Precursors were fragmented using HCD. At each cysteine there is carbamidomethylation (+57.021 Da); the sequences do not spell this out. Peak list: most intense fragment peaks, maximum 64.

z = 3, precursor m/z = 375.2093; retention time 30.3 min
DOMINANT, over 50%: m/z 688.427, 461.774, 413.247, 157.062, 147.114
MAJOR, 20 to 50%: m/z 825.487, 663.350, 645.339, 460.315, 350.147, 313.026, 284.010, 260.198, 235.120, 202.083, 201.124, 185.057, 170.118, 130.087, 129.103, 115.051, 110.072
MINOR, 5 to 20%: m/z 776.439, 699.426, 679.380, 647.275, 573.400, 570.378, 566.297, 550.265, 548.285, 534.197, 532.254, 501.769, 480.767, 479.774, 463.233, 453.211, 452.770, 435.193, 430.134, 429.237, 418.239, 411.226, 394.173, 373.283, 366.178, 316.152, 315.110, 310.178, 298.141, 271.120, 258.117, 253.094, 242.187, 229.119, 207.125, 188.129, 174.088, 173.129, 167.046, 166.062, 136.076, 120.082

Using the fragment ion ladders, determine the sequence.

The neutral mass of the precursor (m/z 375.2093, 3+) is 1122.606 Da.

y ions, from the C-terminus, starting at water plus a proton (19.018):
y1 147.114: +128.096 = K
y2 260.198: +113.084 = L/I
y3 373.283: +113.085 = L/I
y4 460.315: +87.032 = S
y5 573.400: +113.085 = L/I
y6 688.427: +115.027 = D
y7 825.487: +137.060 = H
Subtract the last y ion from the whole peptide (MH+): 298.13 = an unresolved gap

These steps get as far as <298.13>HDLSLLK, leaving the gaps open. Any L could be I.

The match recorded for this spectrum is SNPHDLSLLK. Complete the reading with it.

298.13: SNP, 298.128 by calculation
Total: 1122.603 Da calculated, 1122.606 Da from the precursor.

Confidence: 0.99
Explained peaks:
147.114  y1
260.198  y2
373.283  y3
460.315  y4
573.400  y5
688.427  y6
825.487  y7
413.247  y7²⁺
461.774  y8²⁺
202.083  b2
129.103  y1-H2O
130.087  y1-NH3
242.187  y2-H2O
452.770  y8-H2O²⁺
185.057  b2-NH3
534.197  b5-NH3
647.275  b6-NH3
174.088  a2
173.129  int(LS-CO)
201.124  int(LS)
207.125  int(PH-CO)
229.119  int(DL)
235.120  int(PH)
253.094  int(HD)
298.141  int(DLS-H2O)
316.152  int(DLS)
350.147  int(PHD)
366.178  int(HDL)
429.237  int(DLSL)
453.211  int(HDLS)
463.233  int(PHDL)
550.265  int(PHDLS)
663.350  int(PHDLSL)
110.072  immonium H